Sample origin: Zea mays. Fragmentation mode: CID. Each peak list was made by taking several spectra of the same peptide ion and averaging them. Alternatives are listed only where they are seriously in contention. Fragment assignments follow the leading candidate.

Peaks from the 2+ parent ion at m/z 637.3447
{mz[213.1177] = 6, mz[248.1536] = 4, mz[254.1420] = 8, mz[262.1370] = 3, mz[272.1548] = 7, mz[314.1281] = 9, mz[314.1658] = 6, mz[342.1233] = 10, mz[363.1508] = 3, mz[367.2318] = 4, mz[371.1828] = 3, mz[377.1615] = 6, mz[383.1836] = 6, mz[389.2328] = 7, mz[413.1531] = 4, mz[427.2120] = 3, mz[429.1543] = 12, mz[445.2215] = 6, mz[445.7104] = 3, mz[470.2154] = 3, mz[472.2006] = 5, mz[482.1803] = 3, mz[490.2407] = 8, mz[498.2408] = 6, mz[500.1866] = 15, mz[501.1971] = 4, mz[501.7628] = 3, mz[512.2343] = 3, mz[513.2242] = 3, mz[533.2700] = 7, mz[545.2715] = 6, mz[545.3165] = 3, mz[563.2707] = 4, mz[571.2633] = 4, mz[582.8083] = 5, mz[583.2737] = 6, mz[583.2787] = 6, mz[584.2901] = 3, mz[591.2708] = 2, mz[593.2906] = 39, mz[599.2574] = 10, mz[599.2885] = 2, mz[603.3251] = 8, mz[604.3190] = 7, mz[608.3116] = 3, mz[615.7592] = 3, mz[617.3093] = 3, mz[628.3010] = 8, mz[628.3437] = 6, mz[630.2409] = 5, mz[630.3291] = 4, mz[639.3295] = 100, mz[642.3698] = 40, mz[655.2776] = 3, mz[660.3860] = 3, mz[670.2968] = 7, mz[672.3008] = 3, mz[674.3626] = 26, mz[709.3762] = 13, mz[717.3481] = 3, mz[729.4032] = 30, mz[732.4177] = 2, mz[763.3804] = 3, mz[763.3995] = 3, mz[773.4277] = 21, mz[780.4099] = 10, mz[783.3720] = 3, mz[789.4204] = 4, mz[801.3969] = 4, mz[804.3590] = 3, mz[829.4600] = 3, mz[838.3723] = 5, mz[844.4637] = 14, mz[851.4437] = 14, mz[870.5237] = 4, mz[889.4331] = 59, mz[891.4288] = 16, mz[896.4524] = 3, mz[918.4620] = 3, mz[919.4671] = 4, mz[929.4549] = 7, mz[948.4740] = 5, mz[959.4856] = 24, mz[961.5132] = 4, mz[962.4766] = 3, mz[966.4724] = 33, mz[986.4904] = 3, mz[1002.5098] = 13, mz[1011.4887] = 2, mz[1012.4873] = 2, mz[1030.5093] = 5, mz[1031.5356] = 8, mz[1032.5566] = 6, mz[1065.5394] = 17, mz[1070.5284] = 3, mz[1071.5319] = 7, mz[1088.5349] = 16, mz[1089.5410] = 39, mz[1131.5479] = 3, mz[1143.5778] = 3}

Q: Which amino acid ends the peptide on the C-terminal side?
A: Lysine, i.e. K.

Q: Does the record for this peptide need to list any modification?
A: Yes. Modification(s): carbamidomethylation on C5.

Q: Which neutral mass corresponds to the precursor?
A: 1272.675 Da, found by subtracting 1.00728 from the m/z and multiplying the difference by 2.

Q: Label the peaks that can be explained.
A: y3 +EIK at 389.2328, y5 +GV at 545.3165, y6 +P at 642.3698, y7 +S at 729.4032, y8 +C[Carbamidomethyl] at 889.4331, y8++ at 445.2215, y9 +I at 1002.5098, y9++ at 501.7628, y10 +S at 1089.5410, b3 +AIS at 272.1548, b5 +IC[Carbamidomethyl] at 545.2715, y10-H2O at 1071.5319, y11-NH3++ at 593.2906, b3-H2O at 254.1420, b4-H2O at 367.2318, precursor-H2O++ at 628.3437, int(PGVE) at 383.1836

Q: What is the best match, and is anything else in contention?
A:
#1 AISIC[Carbamidomethyl]SPGVEIK, near certain

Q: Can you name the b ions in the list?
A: b3 and b5.

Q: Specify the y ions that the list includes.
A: y3, y5, y6, y7, y8, y9 and y10.

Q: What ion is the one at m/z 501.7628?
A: m/z 501.7628 corresponds to y9++, i.e. the last 9 residues (ICSPGVEIK), charge 2+.